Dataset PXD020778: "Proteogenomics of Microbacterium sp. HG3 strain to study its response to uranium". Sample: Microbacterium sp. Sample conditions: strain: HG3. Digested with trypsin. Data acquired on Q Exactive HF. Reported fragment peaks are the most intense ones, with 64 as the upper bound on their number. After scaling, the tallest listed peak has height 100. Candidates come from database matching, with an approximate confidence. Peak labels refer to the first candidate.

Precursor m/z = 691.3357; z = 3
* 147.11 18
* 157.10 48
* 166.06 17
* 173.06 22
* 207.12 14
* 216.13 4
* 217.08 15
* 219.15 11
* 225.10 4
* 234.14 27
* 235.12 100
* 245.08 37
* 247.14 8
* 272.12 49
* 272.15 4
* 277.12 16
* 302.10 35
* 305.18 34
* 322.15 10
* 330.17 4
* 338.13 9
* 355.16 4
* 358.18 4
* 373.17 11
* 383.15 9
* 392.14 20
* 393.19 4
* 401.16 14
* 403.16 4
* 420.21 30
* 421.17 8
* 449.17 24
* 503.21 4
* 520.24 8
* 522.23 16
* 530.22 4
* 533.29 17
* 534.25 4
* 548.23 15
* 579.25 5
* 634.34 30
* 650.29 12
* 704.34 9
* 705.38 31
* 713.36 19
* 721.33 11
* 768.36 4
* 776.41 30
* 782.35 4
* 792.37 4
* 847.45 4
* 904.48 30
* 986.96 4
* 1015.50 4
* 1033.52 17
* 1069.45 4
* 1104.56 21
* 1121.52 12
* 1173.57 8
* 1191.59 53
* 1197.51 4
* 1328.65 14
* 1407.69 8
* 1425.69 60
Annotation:
147.11 → y(1) +K
234.14 → y(2) +S
305.18 → y(3) +A
420.21 → y(4) +D
533.29 → y(5) +L
634.34 → y(6) +T
705.38 → y(7) +A
776.41 → y(8) +A
847.45 → y(9) +A
904.48 → y(10) +G
1033.52 → y(11) +E
1104.56 → y(12) +A
1191.59 → y(13) +S
1328.65 → y(14) +H
1425.69 → y(15) +P
713.36 → y(15) 2+
986.96 → y(20) 2+
157.10 → b(2) +VG
272.12 → b(3) +D
401.16 → b(4) +E
548.23 → b(5) +F
520.24 → b(10) 2+
216.13 → y(2)-H2O
1015.50 → y(11)-H2O
1173.57 → y(13)-H2O
1407.69 → y(15)-H2O
704.34 → y(15)-H2O 2+
383.15 → b(4)-H2O
530.22 → b(5)-H2O
373.17 → a(4)
173.06 → int(GD)
207.12 → int(PH-CO)
217.08 → int(DE-CO)
219.15 → int(FV-CO)
225.10 → int(HS)
235.12 → int(PH)
245.08 → int(DE)
247.14 → int(FV)
277.12 → int(EF)
302.10 → int(GDE)
322.15 → int(PHS)
392.14 → int(DEF)
393.19 → int(PHSA)
449.17 → int(GDEF)
522.23 → int(PHSAE)
579.25 → int(PHSAEG)
Best candidate: VGDEFVPHSAEGAAATLDASK (99%)
Mods: none
Chemical formula: C89H138N24O33
Theoretical neutral mass: 2070.9858 Da
Error: -0.3 ppm
Order taken from the database: none